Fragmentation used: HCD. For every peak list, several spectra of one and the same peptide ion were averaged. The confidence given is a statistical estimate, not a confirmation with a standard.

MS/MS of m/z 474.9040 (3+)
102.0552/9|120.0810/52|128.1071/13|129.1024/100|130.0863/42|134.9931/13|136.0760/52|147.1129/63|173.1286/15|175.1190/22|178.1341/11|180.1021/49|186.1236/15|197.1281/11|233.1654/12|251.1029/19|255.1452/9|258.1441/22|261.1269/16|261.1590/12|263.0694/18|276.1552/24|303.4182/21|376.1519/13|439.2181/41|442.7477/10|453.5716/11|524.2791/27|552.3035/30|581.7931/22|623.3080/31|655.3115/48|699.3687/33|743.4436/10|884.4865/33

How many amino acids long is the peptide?
It has 11 residues.

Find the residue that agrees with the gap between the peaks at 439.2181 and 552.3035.
Difference 113.0854, in line with leucine or isoleucine (L/I) (residue mass 113.0841).

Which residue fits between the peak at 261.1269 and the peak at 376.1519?
Difference 115.0250, in line with aspartate (D) (residue mass 115.0269).

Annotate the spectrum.
102.0552 is imm E, 120.0810 is imm F, 129.1024 is y1-H2O, 130.0863 is y1-NH3, 136.0760 is imm Y, 147.1129 is y1, 186.1236 is int(GK), 197.1281 is b2-CH4SO, 233.1654 is int(FL-CO), 258.1441 is y2-H2O, 261.1269 is b2, 261.1590 is int(FL), 263.0694 is int(M(+15.99)D), 276.1552 is y2, 376.1519 is b3, 439.2181 is y3, 442.7477 is y7^2, 453.5716 is parent-CH4SO^3, 524.2791 is y8^2, 552.3035 is y4, 581.7931 is y9^2, 623.3080 is y10-CH4SO^2, 655.3115 is y10^2, 699.3687 is y5, 884.4865 is y7

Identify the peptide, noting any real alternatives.
IM(+15.99)DYGKFLYEK
Match probability: 0.99

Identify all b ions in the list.
b2 and b3.